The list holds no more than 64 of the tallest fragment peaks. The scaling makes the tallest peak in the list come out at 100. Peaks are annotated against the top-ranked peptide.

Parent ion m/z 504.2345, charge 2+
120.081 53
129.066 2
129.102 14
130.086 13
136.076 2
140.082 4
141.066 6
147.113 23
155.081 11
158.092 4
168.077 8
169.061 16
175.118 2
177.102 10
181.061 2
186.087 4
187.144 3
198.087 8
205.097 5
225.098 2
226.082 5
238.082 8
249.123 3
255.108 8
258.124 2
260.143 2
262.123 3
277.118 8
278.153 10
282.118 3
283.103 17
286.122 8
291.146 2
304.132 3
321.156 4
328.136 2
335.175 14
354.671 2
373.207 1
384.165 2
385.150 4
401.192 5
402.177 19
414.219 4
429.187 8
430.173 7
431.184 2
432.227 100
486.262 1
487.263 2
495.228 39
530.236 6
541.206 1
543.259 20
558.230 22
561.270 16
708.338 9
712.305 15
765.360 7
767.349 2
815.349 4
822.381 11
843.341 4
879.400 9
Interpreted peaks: 147.113 is y1 +K; 278.153 is y2 +M; 335.175 is y3 +G; 432.227 is y4 +P; 561.270 is y5 +E; 708.338 is y6 +F; 354.671 is y6 2+; 765.360 is y7 +G; 822.381 is y8 +G; 879.400 is y9 +G; 186.087 is b2 +QG; 129.102 is y1-H2O; 130.086 is y1-NH3; 260.143 is y2-H2O; 414.219 is y4-H2O; 543.259 is y5-H2O; 168.077 is b2-H2O; 169.061 is b2-NH3; 225.098 is b3-H2O; 226.082 is b3-NH3; 282.118 is b4-H2O; 283.103 is b4-NH3; 429.187 is b5-H2O; 430.173 is b5-NH3; 558.230 is b6-H2O; 712.305 is b8-H2O; 843.341 is b9-H2O; 158.092 is a2; 495.228 is p-H2O 2+; 155.081 is PG internal; 177.102 is GF-CO internal; 205.097 is GF internal; 249.123 is FE-CO internal; 277.118 is FE internal; 286.122 is PGM internal; 120.081 is imm(F)
Leading candidate: QGGGFEPGMK (firm, 99%)
Modified residues: none
Elemental formula: C43H66N12O14S
Calculated mass: 1006.4542 Da
Cleavages seen: 9 of 9
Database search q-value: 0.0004
Peptide ends: one end was not made by the enzyme
Residues whose order the peaks leave open: none

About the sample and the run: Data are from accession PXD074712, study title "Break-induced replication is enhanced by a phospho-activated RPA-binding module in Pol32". Species in the dataset: Escherichia coli and Saccharomyces cerevisiae. Recorded for this sample: material: recombinant Trx-Pol32 RBM (aa 248-264) fusion protein expressed in E. coli; treatment: in vitro kinase reaction with TAP-tagged Cdc7. Cleaved with trypsin. Mass spectrometer Orbitrap Exploris 480, fragmentation HCD.